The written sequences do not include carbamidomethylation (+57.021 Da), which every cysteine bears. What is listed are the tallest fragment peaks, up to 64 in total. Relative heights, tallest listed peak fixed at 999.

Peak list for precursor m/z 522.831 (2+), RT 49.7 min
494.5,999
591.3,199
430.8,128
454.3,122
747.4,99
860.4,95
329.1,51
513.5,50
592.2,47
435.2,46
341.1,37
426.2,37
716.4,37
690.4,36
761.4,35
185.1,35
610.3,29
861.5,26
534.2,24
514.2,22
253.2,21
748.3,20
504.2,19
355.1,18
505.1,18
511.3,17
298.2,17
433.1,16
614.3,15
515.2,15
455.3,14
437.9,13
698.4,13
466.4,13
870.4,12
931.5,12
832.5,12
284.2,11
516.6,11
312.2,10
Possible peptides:
* IALGVGVFLR [high]
Monoisotopic mass: 1043.6492 Da | Explained intensity: 37% | Bond coverage: 6 of 9 | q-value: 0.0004 | Neutral mass: 1043.647 Da | Order not fixed by the main ion series: I1-A2, F8-R10
Annotation:
ion	m/z
y3	435.2
y4	534.2
y5	591.3
y6	690.4
y7	747.4
y8	860.4
y8 2+	430.8
b2	185.1
b5	454.3
b7	610.3
a5	426.2
b5 M+1	455.3
y7 M+1	748.3
y8 M+1	861.5

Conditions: Sample details: run type: standard; material: synthetic tryptic peptide pool. Spectra from Orbitrap Fusion ETD, fragmentation method CID. Fragment masses are of low resolution, good to about 0.5 m/z. No biological sample was used; the peptides were synthesised.